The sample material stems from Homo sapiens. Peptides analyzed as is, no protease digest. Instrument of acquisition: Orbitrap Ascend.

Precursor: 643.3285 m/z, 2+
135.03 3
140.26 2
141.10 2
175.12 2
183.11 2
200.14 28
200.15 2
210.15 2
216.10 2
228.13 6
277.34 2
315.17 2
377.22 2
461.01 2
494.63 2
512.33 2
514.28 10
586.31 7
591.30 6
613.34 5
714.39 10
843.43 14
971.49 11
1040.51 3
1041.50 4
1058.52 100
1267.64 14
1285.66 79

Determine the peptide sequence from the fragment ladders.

Converting the precursor at m/z 643.3285 (2+) to neutral mass gives 1284.642 Da.

y ladder, starting at 19.018 for water plus a proton, read from the C-terminus:
y1 175.12: +156.10 = R
y3 377.22: +202.10 = possibly T + T
y4 514.28: +137.06 = H
y5 613.34: +99.06 = V
y6 714.39: +101.05 = T
y7 843.43: +129.04 = E
y8 971.49: +128.06 = Q
y9 1058.52: +87.03 = S
Remainder from the last y ion to MH+: 227.13 = possibly A + R, or L/I + N, or Q + V (order not shown)

b series, read from the N-terminus, beginning at a proton (1.007):
b2 228.13: +227.12 = possibly A + R, or L/I + N, or Q + V (order not shown)
b3 315.17: +87.04 = S

Putting the steps together: <gap 227.12>SQETVH<gap 202.10>R. This is not a full sequence.

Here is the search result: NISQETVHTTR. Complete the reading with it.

- NI: calculated 227.127, observed 227.12
- TT: calculated 202.095, observed 202.10
The whole peptide comes to 1284.642 Da, against 1284.642 measured.

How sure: very strong
Assigned peaks:
- 1058.52: y_9
- 1285.66: precursor
- 200.14: a_2
- 843.43: y_7
- 971.49: y_8
- 714.39: y_6
- 514.28: y_4
- 586.31: y_10 2+
- 228.13: b_2
- 613.34: y_5
- 1041.50: y_9-NH3
- 1040.51: y_9-H2O
- 377.22: y_3
- 216.10: SQ internal
- 315.17: b_3
- 175.12: y_1